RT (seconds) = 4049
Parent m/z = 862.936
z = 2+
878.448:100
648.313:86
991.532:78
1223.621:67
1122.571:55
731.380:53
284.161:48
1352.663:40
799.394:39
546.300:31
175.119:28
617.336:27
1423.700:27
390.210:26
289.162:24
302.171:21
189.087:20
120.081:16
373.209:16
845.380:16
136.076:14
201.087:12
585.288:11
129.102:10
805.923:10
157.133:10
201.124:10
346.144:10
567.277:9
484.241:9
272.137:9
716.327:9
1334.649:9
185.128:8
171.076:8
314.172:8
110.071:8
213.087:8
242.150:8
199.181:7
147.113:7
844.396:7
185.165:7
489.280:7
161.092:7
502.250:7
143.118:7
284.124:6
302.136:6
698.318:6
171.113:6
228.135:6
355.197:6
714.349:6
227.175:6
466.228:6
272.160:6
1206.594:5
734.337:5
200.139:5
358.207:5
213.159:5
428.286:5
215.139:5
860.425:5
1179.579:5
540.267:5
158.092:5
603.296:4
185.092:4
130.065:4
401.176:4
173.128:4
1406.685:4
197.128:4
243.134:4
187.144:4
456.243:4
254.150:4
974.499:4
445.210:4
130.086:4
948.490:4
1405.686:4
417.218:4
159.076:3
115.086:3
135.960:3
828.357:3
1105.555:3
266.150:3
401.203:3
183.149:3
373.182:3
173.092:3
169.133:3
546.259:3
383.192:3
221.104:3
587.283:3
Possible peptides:
  TSLAETMLFNAGVTNR - very strong
Mods: none
Molecular formula: C73H121N21O25S
Matched intensity: 70%
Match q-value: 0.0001
Protein match: Elongation factor G (GQ588_08695, A0A857DHC2)
Position in protein: 23-38
Organism: Dehalobacter restrictus
Precursor neutral mass: 1723.857 Da
Stretches of unproven order: T1-S2
Ion assignments:
878.448 y8
991.532 y9
1223.621 y11
1122.571 y10
731.380 y7
284.161 b3-H2O
1352.663 y12
546.300 y5
175.119 y1
617.336 y6
1423.700 y13
390.210 y3
289.162 y2
302.171 b3
189.087 b2
120.081 imm(F)
373.209 b4
201.087 int AE
585.288 b6-H2O
157.133 int LA-CO
201.124 int SL
484.241 b5-H2O
272.137 y2-NH3
716.327 b7-H2O
1334.649 y12-H2O
185.128 int LA
171.076 b2-H2O
314.172 int LAE
489.280 y4
161.092 a2
502.250 b5
284.124 int AET-H2O
302.136 int AET
228.135 int AGV
355.197 b4-H2O
714.349 y7-NH3
272.160 int SLA
1206.594 y11-NH3
734.337 b7
1179.579 b11
158.092 y1-NH3
603.296 b6
173.128 int SL-CO
1406.685 y13-NH3
254.150 int SLA-H2O
974.499 y9-NH3
1405.686 y13-H2O
1105.555 y10-NH3
401.203 int SLAE
373.182 y3-NH3
173.092 int AE-CO

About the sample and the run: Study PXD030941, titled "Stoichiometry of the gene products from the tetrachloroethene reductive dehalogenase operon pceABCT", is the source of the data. Sample from Dehalobacter restrictus. enzyme=trypsin. The mass spectrometer used was Orbitrap Exploris 480, with HCD as the fragmentation method.